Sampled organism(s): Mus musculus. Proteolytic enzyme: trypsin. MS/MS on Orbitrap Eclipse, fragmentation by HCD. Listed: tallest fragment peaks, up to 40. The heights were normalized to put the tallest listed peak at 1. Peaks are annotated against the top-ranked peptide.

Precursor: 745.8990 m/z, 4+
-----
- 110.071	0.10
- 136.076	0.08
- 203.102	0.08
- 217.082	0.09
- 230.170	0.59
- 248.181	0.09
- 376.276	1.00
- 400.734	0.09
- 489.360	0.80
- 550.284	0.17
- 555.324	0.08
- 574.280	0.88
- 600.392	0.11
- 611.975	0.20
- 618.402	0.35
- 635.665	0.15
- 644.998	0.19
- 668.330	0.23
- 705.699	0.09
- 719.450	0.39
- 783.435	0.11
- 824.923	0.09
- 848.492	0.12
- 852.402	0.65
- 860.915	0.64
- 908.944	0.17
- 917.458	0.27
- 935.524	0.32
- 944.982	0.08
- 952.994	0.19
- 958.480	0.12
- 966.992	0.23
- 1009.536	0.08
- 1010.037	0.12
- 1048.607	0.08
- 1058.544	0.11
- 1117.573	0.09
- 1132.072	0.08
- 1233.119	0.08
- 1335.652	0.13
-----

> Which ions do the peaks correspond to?
376.276 -> y1 | 489.360 -> y2 | 618.402 -> y3 | 719.450 -> y4 | 848.492 -> y5 | 935.524 -> y6 | 1048.607 -> y7 | 1009.536 -> y15++ | 400.734 -> b4++ | 1335.652 -> b8 | 668.330 -> b8++ | 860.915 -> b11++ | 574.280 -> b11+++ | 917.458 -> b12++ | 611.975 -> b12+++ | 966.992 -> b13++ | 644.998 -> b13+++ | 600.392 -> y3-H2O | 555.324 -> b2-NH3 | 783.435 -> b4-NH3 | 852.402 -> b11-NH3++ | 908.944 -> b12-NH3++ | 958.480 -> b13-NH3++ | 1058.544 -> b15-NH3++ | 217.082 -> int SE | 136.076 -> immonium Y | 230.170 -> tag ion | 1010.037 -> y15++ M+1

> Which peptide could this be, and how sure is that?
[TMT6plex]-WRVEYQEDRNDLVISETELK[TMT6plex]
Estimated probability: 99%

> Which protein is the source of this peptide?
Adenylyl cyclase-associated protein 2 (Cap2, Q9CYT6), residues 331 to 350.